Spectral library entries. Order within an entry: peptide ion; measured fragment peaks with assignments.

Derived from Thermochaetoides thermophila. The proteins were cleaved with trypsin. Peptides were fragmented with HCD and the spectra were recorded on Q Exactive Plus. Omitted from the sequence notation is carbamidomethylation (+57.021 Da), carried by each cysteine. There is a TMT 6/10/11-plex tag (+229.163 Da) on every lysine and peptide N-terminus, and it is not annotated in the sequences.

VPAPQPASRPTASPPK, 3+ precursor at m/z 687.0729
169.0967 5 internal PA
173.4695 5
226.1178 5 internal PQ
230.1695 32 tag ion
248.1799 3
301.2426 26 a1
329.2374 43 b1
376.2745 5 y1
473.2907 4
473.3281 3 y2
497.3267 6 b3
567.3346 4 b9(2+)
570.3806 13 y3
593.8431 5
629.3625 11
641.3795 3
653.0435 7
657.4143 3 y4
664.8806 17
669.3883 10 y11(2+)
673.7094 11
681.0706 3 prec-H2O(3+)
682.3693 6
722.4377 7 b5
748.9248 8
760.4207 3
781.9449 25 y13(2+)
817.4622 4 y14(2+)
856.9819 3 y15-H2O(2+)
857.4768 3 y15-NH3(2+)
865.4867 3
865.9891 100 y15(2+)
915.5239 5
926.5488 9 y7
951.0402 3
951.5414 10
953.0477 22
1337.7706 3 y11
1575.8544 3
1576.8553 4
How sure: 99%

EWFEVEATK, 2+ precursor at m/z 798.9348
110.0710 14
120.0805 13 imm F
159.0911 9 imm W
173.1493 8
173.4627 12
173.4723 10
175.1186 8
176.1590 7
230.1695 100 tag ion
248.1801 29
331.2169 28 a1
359.2115 82 b1
376.2744 53 y1
477.3221 32 y2
517.2959 14 a2
545.2908 47 b2
548.3594 46 y3
664.3647 14 a3
677.4019 49 y4
692.3596 39 b3
776.4717 45 y5
776.9236 15
777.4081 11
789.9301 26 prec-H2O(2+)
793.4045 13 a4
821.4014 73 b4
887.4982 6 y6-H2O
892.4744 7 a5
905.5126 43 y6
920.4695 41 b5
1049.5114 49 b6
1052.5811 54 y7
1120.5460 25 b7
1221.5955 16 b8
1238.6586 45 y8
1367.7004 18
1421.7264 8
1438.7394 23
1439.7374 74
1442.7465 51
How sure: 99%

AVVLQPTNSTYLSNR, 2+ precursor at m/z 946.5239
105.1686 5
105.2243 6
173.4643 11
175.1185 10 y1
230.1695 26 tag ion
248.1796 5
272.1344 4 y2-NH3
273.2115 12 a1
301.2062 38 b1
372.2795 14 a2
376.1922 4 y3
400.2743 63 b2
471.3468 7 a3
489.2773 4 y4
499.3427 68 b3
584.4315 5 a4
612.4264 52 b4
629.4541 10
652.3414 4 y5
712.4899 11 a5
740.4852 69 b5
840.4166 5 y7
924.5134 6
937.5203 9 prec-H2O(2+)
938.0135 26 prec-NH3(2+)
1055.5126 6 y9
1108.5342 3
1134.5533 4 y10-H2O
1135.5367 8 y10-NH3
1152.5610 100 y10
1262.6099 6 y11-H2O
1263.5950 11 y11-NH3
1280.6206 32 y11
1393.7032 35 y12
1492.7714 27 y13
1591.8344 12 y14
1662.8663 5
1733.9191 4
1734.9125 14
1737.9249 10
How sure: 99%

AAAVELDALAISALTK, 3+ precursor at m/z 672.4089
159.0912 10
173.4633 18
173.4728 9
229.1177 17 internal VE
230.1694 18 tag ion
254.1492 9
300.1542 9 internal AVE
336.1982 16
340.1491 8 internal ELD-H2O
358.1599 18 internal ELD
376.2744 56 y1
392.7407 37
443.2800 12 b3
450.2538 59
477.3218 79 y2
478.2738 12
485.7726 93
542.3127 25
542.3490 44 b4
577.8323 17
590.4059 61 y3
600.3511 11
661.4428 46 y4
712.3744 9
730.4660 8 y5-H2O
747.4179 16
748.4760 77 y5
783.4133 13
842.4548 29
860.5024 8
861.5599 31 y6
899.5007 48 b7
931.5410 8
932.6008 15 y7
946.4757 29
955.5414 14
970.5383 100 b8
1059.5592 11
1083.6237 22 b9
1154.6597 20 b10
How sure: 99%

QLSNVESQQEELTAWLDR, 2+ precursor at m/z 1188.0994
132.0107 12
132.0664 18
132.1221 12
159.0910 11 imm W
173.1489 9
173.4639 24
173.4735 9
175.1183 80 y1
230.1692 62 tag ion
248.1797 8
273.1186 8 y2-NH3
330.2324 32 a1
358.2273 100 b1
403.2286 12 y3
443.3161 12 a2
471.3106 52 b2
558.3425 31 b3
589.3088 17 y4
660.3438 19 y5
672.3859 61 b4
743.4596 15 a5
761.3926 21 y6
771.4545 43 b5
874.4761 23 y7
900.4967 59 b6
987.5229 14 b7
1003.5167 18 y8
1004.5336 8
1115.5870 16 b8
1132.5635 11 y9
1166.0857 11
1179.0983 28 prec-H2O(2+)
1179.5918 85 prec-NH3(2+)
1243.6494 15 b9
1260.6124 13 y10
1372.6754 13 b10
1388.6710 9 y11
1475.7074 35 y12
1501.7252 10 b11
1604.7543 19 y13
How sure: 99%